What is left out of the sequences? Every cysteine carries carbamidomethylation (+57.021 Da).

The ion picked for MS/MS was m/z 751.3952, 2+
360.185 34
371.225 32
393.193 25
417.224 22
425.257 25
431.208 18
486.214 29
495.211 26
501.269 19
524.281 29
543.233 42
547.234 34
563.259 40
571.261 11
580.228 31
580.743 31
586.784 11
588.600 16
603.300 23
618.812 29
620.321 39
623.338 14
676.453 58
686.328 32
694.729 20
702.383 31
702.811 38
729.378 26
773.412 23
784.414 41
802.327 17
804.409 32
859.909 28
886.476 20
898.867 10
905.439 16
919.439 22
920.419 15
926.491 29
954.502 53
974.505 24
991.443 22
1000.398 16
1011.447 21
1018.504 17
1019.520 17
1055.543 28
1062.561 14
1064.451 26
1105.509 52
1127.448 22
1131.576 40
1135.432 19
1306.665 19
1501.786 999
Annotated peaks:
ion	m/z
b3	371.225
y5	603.300
y6	702.383
b7	729.378
y7	773.412
y11	1131.576
parent	1501.786
Proposed sequence: KEISAAEAVEDAIR - 0.90
Modifications: none
Elemental formula: C63H108N18O24
Precursor error: -1.7 ppm
Explained intensity: 48%
Bonds covered: 4 of 13
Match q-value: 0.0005
Protein match: Amidase family protein (CCNA_01384, A0A0H3C7T1)
Neutral mass: 1500.776 Da

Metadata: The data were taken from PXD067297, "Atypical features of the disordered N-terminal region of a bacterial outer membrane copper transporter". The sample derives from Caulobacter vibrioides NA1000. Sample conditions: strain: NA1000; medium: PYE. The protein sample was treated with trypsin for digestion. Mass spectrometer: timsTOF Pro.